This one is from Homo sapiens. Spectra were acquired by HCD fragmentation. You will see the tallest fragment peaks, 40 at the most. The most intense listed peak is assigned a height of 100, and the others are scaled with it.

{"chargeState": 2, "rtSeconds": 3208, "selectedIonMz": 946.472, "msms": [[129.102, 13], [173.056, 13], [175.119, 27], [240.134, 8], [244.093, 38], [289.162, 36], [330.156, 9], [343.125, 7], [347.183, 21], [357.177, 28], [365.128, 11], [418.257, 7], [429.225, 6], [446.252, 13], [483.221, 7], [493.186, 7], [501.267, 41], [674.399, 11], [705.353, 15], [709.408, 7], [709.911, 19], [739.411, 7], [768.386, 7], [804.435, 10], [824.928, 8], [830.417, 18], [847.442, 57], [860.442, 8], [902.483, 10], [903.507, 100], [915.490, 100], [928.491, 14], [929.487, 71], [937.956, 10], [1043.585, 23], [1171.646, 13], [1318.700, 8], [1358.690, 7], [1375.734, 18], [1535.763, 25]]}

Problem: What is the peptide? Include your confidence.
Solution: (carb)-EALC(cam)GFQKPISTLDNR - 0.99

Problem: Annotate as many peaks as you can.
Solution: 173.056 b1; 175.119 y1; 244.093 b2; 289.162 y2; 357.177 b3; 365.128 int(C(cam)GF); 493.186 int(C(cam)GFQ); 705.353 y6; 768.386 y13^2+; 824.928 y14^2+; 860.442 y15^2+; 915.490 y8; 937.956 prec-17^2+; 1043.585 y9; 1171.646 y10; 1375.734 y12; 1535.763 y13

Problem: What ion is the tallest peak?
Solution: The ion y8 accounts for m/z 915.490: the last 8 residues (PISTLDNR), charge 1+.

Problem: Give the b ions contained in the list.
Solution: b1, b2 and b3.